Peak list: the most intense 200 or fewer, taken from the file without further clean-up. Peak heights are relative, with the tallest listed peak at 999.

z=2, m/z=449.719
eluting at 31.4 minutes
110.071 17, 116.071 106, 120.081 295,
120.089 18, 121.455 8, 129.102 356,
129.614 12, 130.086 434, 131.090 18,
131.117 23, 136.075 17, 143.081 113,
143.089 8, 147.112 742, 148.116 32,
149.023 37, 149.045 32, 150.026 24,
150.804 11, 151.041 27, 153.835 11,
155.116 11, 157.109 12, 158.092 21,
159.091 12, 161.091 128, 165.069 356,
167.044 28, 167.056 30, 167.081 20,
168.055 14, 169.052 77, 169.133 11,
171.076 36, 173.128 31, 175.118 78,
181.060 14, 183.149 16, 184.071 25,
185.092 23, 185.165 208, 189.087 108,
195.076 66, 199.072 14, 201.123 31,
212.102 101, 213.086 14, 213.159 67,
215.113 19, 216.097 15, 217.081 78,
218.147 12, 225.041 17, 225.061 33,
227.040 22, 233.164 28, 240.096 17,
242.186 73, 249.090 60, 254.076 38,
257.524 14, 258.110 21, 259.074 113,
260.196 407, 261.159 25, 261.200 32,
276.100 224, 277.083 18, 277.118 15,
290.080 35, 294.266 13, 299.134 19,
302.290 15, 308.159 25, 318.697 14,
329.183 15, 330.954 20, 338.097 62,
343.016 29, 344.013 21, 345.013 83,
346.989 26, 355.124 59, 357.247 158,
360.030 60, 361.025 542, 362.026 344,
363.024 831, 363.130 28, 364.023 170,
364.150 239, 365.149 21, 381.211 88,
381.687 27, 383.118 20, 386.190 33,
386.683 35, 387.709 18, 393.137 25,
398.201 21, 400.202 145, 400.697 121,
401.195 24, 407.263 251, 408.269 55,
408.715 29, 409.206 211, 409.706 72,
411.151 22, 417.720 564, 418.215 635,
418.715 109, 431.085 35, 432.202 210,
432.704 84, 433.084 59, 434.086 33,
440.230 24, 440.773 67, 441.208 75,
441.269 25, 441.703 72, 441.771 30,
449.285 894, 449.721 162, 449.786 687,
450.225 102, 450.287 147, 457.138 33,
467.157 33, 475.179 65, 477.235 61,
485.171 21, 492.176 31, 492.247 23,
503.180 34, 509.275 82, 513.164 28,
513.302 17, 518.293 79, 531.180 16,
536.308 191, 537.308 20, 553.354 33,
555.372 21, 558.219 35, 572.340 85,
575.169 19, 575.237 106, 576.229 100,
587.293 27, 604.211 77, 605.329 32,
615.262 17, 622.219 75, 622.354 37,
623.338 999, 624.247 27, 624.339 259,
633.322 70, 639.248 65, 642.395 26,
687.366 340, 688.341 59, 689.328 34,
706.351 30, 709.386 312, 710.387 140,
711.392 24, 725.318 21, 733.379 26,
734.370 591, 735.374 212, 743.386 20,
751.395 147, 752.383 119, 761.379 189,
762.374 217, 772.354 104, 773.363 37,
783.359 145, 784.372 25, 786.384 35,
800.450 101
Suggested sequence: M[Oxidation]QSEFIK - high, 99%
PTMs: oxidation on M1; Intensity explained: 37%; Protein's organism: Homo sapiens; Measured neutral mass: 897.423 Da; Residues the ladder does not order: none
Marked peaks: 120.08 (Imm-F), 129.10 (y1-H2O), 130.09 (y1-NH3), 131.09 (y1-NH3 13C), 147.11 (y1), 148.12 (y1 13C), 212.10 (b2-CH4SO), 242.19 (y2-H2O), 259.07 (b2-NH3), 260.20 (y2), 261.20 (y2 13C), 276.10 (b2), 299.13 (b3-CH4SO), 363.13 (b3), 364.15 (internal SEF), 407.26 (y3), 408.27 (y3 13C), 417.72 (parent-CH4SO^2), 441.21 (parent-NH3^2), 449.72 (parent^2), 450.23 (parent^2 13C), 477.24 (internal SEFI), 492.18 (b4), 518.29 (y4-H2O), 536.31 (y4), 537.31 (y4 13C), 605.33 (y5-H2O), 622.22 (b5-NH3), 623.34 (y5), 624.34 (y5 13C), 639.25 (b5), 733.38 (y6-H2O), 734.37 (y6-NH3), 735.37 (y6-NH3 13C), 751.40 (y6)

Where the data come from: organism=Homo sapiens. Protein digestion was performed with trypsin. The technique used to fragment the peptides was HCD.